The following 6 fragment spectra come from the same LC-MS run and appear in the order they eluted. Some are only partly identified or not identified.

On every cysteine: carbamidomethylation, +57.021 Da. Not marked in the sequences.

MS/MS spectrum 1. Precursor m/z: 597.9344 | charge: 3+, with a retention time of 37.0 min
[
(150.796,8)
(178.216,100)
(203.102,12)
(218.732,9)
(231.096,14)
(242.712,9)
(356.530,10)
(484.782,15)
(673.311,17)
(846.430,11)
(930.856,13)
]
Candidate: TEESPASDEAGEK[+114.0429]EAK [55%]
Explained peaks: 203.102 -> a2, 231.096 -> b2, 673.311 -> y12++, 846.430 -> y7

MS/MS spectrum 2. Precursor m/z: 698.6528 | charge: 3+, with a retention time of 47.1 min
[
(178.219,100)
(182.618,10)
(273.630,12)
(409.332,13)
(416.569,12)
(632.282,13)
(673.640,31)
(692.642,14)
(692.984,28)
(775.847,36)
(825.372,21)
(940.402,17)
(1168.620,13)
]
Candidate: EATK[+114.0429]GFYDKDSSGWSSSK [45%]; else EATKGFYDK[+114.0429]DSSGWSSSK [15%]
Positional isomers that this scan does not fully resolve.
Explained peaks under the best match: 692.642 -> precursor-H2O+++, 692.984 -> precursor-NH3+++, 775.847 -> y14++, 825.372 -> y8, 940.402 -> y9

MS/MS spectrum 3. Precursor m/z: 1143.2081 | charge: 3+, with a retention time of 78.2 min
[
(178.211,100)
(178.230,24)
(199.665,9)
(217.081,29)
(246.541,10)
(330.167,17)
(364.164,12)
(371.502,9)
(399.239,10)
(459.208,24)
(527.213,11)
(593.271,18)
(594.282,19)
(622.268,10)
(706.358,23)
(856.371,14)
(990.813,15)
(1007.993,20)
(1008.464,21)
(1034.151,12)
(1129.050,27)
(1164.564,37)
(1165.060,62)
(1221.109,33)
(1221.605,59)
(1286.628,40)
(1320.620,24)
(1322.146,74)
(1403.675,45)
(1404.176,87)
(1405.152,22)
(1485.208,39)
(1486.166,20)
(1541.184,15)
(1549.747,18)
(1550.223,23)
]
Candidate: SEIEYYAMLAK[+114.0429]TGVHHYSGNNIELGTACGK [90%]
Protein: Large ribosomal subunit protein eL30 (RPL30, P62888)
Position in protein: 58-87
Order taken from the database: S1-E2, K11-Y17, S18-E23, G25-A27, C28-K30
Explained peaks: 217.081 -> b2, 330.167 -> b3, 364.164 -> y3, 459.208 -> b4, 527.213 -> internal-EYYA, 593.271 -> y6, 594.282 -> a5, 622.268 -> b5, 706.358 -> y7, 856.371 -> b7, 1129.050 -> y20++, 1164.564 -> y21++, 1165.060 -> y21++ iso1, 1221.109 -> y22++, 1221.605 -> y22++ iso1, 1286.628 -> y23++, 1320.620 -> y13, 1322.146 -> y24++, 1403.675 -> y25++, 1404.176 -> y25++ iso1, 1485.208 -> y26++, 1549.747 -> y27++

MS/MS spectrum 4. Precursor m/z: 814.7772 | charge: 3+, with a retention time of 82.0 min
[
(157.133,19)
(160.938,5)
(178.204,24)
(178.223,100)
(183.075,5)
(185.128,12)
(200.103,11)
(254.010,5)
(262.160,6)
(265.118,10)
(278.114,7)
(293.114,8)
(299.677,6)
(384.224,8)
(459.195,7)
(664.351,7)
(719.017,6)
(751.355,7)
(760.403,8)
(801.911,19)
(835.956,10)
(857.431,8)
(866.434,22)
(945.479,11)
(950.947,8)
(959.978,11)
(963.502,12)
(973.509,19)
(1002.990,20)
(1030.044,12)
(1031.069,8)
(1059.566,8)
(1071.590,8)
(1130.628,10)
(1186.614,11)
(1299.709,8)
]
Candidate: AIAQLFEK[+114.0429]QLQLYEIHGAQK [90%]
Protein: Tyrosine-protein phosphatase non-receptor type 12 (PTPN12, Q05209)
Position in protein: 289-308
Order taken from the database: A1-I2, A3-Q4, F6-Q9, Q11-L12, Y13-K20
Explained peaks: 157.133 -> a2, 185.128 -> b2, 384.224 -> b4, 945.479 -> y8, 973.509 -> y15++, 1030.044 -> y16++, 1186.614 -> y10, 1299.709 -> y11

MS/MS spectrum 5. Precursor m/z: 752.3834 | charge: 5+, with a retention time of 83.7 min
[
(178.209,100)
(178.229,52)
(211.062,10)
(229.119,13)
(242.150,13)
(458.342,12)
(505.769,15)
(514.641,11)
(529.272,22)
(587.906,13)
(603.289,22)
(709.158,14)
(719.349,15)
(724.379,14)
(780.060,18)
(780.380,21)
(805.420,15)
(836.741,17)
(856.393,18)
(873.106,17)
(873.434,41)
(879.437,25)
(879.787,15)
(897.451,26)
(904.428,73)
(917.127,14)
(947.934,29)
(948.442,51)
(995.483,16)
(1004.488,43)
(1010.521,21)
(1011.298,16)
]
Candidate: LDLQQGQNLLQGLSK[+114.0429]LSPSTSGPHSHDYLPQER [90%]
Protein: Helicase MOV-10 (MOV10, Q9HCE1)
Position in protein: 953-985
Order taken from the database: L1-D2, L3-N8, L10-K15, P18-D27, Y28-L29, P30-R33
Explained peaks: 229.119 -> b2, 529.272 -> y4, 603.289 -> y16+++, 805.420 -> y6, 879.437 -> b8-H2O, 897.451 -> b8, 904.428 -> y16++, 947.934 -> y17++, 948.442 -> y17++ iso1, 995.483 -> y18-H2O++, 1004.488 -> y18++, 1010.521 -> b9

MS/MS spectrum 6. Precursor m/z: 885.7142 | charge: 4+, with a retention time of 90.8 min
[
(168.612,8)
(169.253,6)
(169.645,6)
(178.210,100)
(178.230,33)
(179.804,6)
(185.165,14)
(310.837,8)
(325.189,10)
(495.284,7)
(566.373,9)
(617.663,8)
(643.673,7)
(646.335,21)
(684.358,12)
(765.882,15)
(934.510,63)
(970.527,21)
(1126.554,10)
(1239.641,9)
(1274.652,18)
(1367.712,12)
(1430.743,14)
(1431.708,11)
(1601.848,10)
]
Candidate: IVSLFAEHNDLQYAAPGGLIGVGTK[+114.0429]IDPTLCR [90%]
Order taken from the database: I1-D10, P16-I20, G21-V22, G23-D27, P28-R32
Explained peaks: 185.165 -> a2, 325.189 -> internal-PGGL, 646.335 -> y5, 684.358 -> b12++, 765.882 -> b13++, 934.510 -> y17++, 1126.554 -> b10, 1239.641 -> b11, 1274.652 -> y10, 1367.712 -> b12, 1430.743 -> y12

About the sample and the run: The biological material was derived from Homo sapiens. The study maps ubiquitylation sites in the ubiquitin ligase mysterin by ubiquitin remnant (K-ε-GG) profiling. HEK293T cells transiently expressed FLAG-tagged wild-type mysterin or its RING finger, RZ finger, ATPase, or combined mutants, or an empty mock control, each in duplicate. Digestion was done with trypsin. Fragmentation: HCD; instrument: Orbitrap Fusion Lumos.